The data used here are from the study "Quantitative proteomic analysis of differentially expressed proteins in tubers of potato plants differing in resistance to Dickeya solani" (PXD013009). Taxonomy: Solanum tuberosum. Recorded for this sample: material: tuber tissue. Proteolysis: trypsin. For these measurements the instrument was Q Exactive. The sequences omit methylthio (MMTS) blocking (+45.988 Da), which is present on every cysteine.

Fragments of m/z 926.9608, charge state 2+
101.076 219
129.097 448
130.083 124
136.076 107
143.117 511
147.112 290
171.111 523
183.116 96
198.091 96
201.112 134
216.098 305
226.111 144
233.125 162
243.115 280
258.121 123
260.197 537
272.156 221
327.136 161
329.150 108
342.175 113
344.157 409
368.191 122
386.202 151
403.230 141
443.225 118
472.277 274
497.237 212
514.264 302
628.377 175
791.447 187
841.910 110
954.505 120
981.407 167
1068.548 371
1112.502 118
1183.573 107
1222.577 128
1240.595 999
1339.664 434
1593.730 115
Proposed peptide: AVTNQVGDNYYRPDLK
Chance of being right: 0.99
Modifications: none; Elemental formula: C81H125N23O27; Share of listed intensity explained: 73%; Bonds covered: 12 of 15
Annotated peaks: 136.076 [imm(Y)]; 143.117 [a2+]; 147.112 [y1+]; 171.111 [b2+]; 216.098 [int(TN)]; 260.197 [y2+]; 327.136 [int(YY)]; 342.175 [int(NQV)]; 344.157 [int(TNQ)]; 368.191 [b4-H2O+]; 386.202 [b4+]; 443.225 [int(VTNQ)]; 472.277 [y4+]; 497.237 [b5-NH3+]; 514.264 [b5+]; 628.377 [y5+]; 791.447 [y6+]; 841.910 [y14++]; 954.505 [y7+]; 1068.548 [y8+]; 1183.573 [y9+]; 1222.577 [y10-H2O+]; 1240.595 [y10+]; 1339.664 [y11+]; 1593.730 [b14+]